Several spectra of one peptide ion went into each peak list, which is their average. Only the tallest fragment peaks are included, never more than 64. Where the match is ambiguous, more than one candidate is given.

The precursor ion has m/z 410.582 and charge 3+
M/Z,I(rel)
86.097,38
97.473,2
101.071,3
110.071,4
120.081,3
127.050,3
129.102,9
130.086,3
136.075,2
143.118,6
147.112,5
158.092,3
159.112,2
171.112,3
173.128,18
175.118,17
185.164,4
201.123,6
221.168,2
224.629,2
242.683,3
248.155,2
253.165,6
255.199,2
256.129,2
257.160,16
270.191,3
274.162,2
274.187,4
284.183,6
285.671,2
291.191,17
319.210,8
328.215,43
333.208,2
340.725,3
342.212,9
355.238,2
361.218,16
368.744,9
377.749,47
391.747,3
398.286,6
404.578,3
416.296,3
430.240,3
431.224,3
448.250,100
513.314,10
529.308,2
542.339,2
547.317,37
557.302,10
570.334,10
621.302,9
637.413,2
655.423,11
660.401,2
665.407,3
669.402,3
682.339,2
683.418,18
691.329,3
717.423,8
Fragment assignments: {"86.097": "Imm-L/I", "143.118": "int. GL-CO", "158.092": "y1-NH3", "171.112": "int. GL", "175.118": "y1", "224.629": "y4++", "248.155": "b4-H2O++", "253.165": "b2-NH3", "257.160": "b4++", "270.191": "b2", "274.162": "y5++", "274.187": "y2", "285.671": "b5++", "333.208": "b6-H2O++", "342.212": "b6++", "361.218": "y3", "391.747": "b7++", "398.286": "b3", "404.578": "p-H2O+++", "430.240": "y4-H2O", "431.224": "y4-NH3", "448.250": "y4", "513.314": "b4", "529.308": "y5-H2O", "542.339": "a5", "547.317": "y5", "570.334": "b5", "655.423": "a6", "660.401": "y6", "665.407": "b6-H2O", "683.418": "b6", "717.423": "y7"}
What it could be: {"LRKN[Deamidated]GLVSSVR": "99%"}
Modifications: deamidation on N4 | Elemental formula: C52H96N18O16 | Theoretical neutral mass: 1228.7252 Da | Share of listed intensity explained: 59% | Backbone bonds with an ion: 9 of 10 | Protein match: HTH-type transcriptional regulator IscR (iscR, P0AGK8) | Organism: Escherichia coli

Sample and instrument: The biological material was derived from Escherichia coli. Fragmentation = HCD.